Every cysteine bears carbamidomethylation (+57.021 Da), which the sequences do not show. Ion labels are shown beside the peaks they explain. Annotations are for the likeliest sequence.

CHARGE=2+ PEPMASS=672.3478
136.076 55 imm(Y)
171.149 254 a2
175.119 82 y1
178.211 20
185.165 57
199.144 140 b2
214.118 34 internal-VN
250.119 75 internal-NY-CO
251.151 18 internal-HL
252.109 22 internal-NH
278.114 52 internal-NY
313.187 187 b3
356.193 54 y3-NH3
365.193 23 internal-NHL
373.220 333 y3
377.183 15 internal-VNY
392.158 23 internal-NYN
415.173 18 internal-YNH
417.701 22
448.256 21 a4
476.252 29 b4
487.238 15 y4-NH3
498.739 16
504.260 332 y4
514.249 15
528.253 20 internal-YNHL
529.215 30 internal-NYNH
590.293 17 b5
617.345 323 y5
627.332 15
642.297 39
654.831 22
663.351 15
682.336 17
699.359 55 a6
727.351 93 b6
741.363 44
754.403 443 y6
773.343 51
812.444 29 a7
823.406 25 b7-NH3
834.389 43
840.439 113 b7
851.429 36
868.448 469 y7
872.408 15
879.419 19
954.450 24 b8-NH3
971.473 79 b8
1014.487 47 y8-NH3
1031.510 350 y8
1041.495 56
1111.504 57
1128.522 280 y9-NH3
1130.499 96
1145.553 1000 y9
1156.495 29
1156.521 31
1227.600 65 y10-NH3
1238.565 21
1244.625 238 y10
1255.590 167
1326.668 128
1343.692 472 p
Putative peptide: VVNYNHLMPTR
Assignment confidence: secure
Elemental formula: C59H94N18O16S; Calculated mass: 1342.6816 Da; Mass error: -0.4 ppm; Explained intensity: 85%; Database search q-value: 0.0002; Precursor neutral mass: 1342.681 Da; Stretches of unproven order: P9-T10

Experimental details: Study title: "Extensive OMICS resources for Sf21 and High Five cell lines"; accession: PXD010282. The study covers Spodoptera frugiperda and Trichoplusia ni. Sample conditions: strain: High Five; material: cells; extract: tryptic peptides, high pH reversed-phase prefractionated; method: MaxQuant Andromeda peak list, HCD FTMS. Proteins were cut into peptides with trypsin. Fragment m/z values are singly charged equivalents where a charge could be assigned, and as recorded otherwise.